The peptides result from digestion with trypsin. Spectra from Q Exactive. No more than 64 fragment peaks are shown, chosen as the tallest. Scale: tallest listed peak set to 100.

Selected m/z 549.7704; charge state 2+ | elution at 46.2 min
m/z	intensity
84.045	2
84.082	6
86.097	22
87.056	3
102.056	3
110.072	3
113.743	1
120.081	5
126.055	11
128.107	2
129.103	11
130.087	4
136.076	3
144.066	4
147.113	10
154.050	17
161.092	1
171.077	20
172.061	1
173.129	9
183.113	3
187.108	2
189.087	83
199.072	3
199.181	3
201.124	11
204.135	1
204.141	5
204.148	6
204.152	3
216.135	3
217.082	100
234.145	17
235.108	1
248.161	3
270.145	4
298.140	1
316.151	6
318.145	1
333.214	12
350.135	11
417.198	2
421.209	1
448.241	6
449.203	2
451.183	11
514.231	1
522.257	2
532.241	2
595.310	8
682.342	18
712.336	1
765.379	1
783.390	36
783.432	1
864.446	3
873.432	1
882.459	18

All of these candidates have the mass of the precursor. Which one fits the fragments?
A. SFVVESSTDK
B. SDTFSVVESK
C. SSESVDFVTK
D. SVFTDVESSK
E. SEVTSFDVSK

Option: E; peptide: SEVTSFDVSK.

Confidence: 0.99
Assignments: 147.113: y(1); 234.145: y(2); 333.214: y(3); 448.241: y(4); 595.310: y(5); 682.342: y(6); 783.390: y(7); 882.459: y(8); 217.082: b(2); 316.151: b(3); 417.198: b(4); 129.103: y(1)-H2O; 130.087: y(1)-NH3; 216.135: y(2)-H2O; 765.379: y(7)-H2O; 864.446: y(8)-H2O; 199.072: b(2)-H2O; 298.140: b(3)-H2O; 189.087: a(2); 173.129: internal-VT-CO; 183.113: internal-VT-H2O; 187.108: internal-VS; 201.124: internal-VT; 235.108: internal-SF; 350.135: internal-SFD; 449.203: internal-SFDV; 451.183: internal-TSFD; 84.045: imm E-H2O; 84.082: imm K-NH3; 102.056: imm E; 120.081: imm F